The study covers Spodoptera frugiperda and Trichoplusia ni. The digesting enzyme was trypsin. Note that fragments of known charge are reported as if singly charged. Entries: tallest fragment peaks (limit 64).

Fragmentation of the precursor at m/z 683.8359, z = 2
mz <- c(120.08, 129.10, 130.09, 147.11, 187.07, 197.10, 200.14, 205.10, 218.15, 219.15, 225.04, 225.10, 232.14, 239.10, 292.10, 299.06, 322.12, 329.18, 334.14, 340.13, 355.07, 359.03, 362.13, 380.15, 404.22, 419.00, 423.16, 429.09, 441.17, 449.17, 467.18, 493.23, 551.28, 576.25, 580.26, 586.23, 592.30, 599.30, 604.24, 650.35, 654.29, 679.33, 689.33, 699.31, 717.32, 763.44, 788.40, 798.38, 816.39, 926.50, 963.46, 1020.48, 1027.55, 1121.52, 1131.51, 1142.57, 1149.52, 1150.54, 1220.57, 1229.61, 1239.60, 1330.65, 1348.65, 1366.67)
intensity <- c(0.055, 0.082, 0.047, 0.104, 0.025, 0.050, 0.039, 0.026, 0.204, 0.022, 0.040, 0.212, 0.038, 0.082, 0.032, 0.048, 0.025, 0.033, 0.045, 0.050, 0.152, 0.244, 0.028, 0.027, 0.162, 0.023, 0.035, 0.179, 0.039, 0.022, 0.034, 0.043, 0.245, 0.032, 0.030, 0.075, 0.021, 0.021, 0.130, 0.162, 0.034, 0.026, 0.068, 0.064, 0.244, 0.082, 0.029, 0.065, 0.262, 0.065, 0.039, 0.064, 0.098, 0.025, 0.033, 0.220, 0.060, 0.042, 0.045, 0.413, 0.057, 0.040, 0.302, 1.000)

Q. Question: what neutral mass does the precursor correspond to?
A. 1365.657 Da, where the mass equals 2 times (m/z − 1.00728).

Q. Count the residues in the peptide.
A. 12 residues in total.

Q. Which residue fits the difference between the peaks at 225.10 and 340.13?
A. Gap 115.03: aspartate (D), residue mass 115.03.

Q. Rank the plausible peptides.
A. HSDTYIVFGEAK, 99%

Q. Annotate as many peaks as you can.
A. 120.08 [immonium F] | 129.10 [y1-H2O] | 130.09 [y1-NH3] | 147.11 [y1] | 187.07 [GE internal] | 197.10 [a2] | 200.14 [y2-H2O] | 205.10 [FG internal] | 218.15 [y2] | 225.10 [b2] | 322.12 [b3-H2O] | 329.18 [y3-H2O] | 334.14 [FGE internal] | 340.13 [b3] | 362.13 [DTY-H2O internal] | 380.15 [DTY internal] | 404.22 [y4] | 423.16 [b4-H2O] | 441.17 [b4] | 467.18 [SDTY internal] | 493.23 [DTYI internal] | 551.28 [y5] | 576.25 [a5] | 586.23 [b5-H2O] | 604.24 [b5] | 650.35 [y6] | 689.33 [a6] | 699.31 [b6-H2O] | 717.32 [b6] | 763.44 [y7] | 788.40 [a7] | 798.38 [b7-H2O] | 816.39 [b7] | 926.50 [y8] | 963.46 [b8] | 1020.48 [b9] | 1027.55 [y9] | 1121.52 [a10] | 1131.51 [b10-H2O] | 1142.57 [y10] | 1149.52 [b10] | 1220.57 [b11] | 1229.61 [y11] | 1366.67 [p]